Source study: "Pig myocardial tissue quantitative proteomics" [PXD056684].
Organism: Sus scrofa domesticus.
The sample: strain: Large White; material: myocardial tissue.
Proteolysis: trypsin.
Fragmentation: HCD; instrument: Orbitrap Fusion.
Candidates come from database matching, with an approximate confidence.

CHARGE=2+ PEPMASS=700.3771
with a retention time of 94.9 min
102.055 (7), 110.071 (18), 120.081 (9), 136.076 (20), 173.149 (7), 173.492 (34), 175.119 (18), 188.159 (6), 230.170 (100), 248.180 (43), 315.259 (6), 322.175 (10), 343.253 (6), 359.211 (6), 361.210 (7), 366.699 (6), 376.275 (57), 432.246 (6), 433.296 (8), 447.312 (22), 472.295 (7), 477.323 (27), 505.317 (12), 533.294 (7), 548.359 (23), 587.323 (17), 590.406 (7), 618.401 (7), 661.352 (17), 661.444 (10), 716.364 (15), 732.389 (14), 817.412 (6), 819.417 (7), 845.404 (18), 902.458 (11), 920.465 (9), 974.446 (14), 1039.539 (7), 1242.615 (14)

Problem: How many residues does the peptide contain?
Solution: 8 amino acid residues.

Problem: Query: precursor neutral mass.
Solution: Mass (neutral) 1398.740 Da, computed as (m/z − 1.00728) × 2.

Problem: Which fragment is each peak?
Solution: 376.275 = y1+ +K(+229.16) | 505.317 = y2+ +E | 618.401 = y3+ +L | 1039.539 = y7+ | 361.210 = b1+ +(+229.16)-M | 102.055 = E immonium | 120.081 = F immonium | 230.170 = cleaved tag

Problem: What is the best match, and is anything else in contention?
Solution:
* (+229.16)-MGGC(+57.02)FLEK(+229.16) (98%)